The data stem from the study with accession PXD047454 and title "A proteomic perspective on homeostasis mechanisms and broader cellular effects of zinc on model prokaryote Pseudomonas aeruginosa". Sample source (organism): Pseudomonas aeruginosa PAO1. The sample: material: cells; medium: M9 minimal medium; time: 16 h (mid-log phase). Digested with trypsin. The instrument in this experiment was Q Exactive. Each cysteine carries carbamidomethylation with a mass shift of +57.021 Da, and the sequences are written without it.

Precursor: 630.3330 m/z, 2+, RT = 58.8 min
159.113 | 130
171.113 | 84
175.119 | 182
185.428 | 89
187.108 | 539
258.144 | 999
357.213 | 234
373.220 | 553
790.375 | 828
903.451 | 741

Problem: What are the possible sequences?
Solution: SVAVIGASSDPTR
Estimated probability: 99%
Runners-up: -

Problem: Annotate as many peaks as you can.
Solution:
175.119: y1
373.220: y3
790.375: y8
903.451: y9
187.108: b2
258.144: b3
357.213: b4
159.113: a2
171.113: int(VA)